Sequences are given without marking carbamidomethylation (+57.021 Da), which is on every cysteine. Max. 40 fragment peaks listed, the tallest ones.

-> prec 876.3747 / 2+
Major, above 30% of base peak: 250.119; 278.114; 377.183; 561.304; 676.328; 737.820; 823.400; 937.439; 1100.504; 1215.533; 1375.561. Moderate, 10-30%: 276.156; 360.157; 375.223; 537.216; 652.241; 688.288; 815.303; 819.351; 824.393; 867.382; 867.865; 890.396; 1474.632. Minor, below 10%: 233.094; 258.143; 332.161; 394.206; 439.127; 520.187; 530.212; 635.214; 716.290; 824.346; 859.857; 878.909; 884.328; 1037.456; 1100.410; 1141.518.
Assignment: NYVCDYNFDWVEK (0.99)
Mods: only the fixed ones; Elemental formula: C80H106N18O25S; Monoisotopic mass: 1750.7297 Da; Error: +2.9 ppm; Backbone bonds with an ion: 11 of 12; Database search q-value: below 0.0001; Neutral mass: 1750.735 Da; Residues the ladder does not order: E12-K13
Fragment matches: {"a2": 250.119, "y2-H2O": 258.143, "y2": 276.156, "b2": 278.114, "b3-NH3": 360.157, "y3": 375.223, "b3": 377.183, "internal CDY": 439.127, "b4-NH3": 520.187, "b4": 537.216, "y4": 561.304, "b5-NH3": 635.214, "b5": 652.241, "y5": 676.328, "y10++": 688.288, "y11++": 737.820, "b6": 815.303, "y12++": 819.351, "y6": 823.400, "p-NH3++": 867.865, "y7": 937.439, "y8": 1100.504, "y9": 1215.533, "y10": 1375.561, "y11": 1474.632}

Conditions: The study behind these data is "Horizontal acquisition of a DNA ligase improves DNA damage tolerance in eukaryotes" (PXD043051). Sample organism: Adineta vaga. Conditions of this sample: material: whole animal soluble protein extract. The peptides come from proteins digested with trypsin. Instrument for these spectra: timsTOF Pro.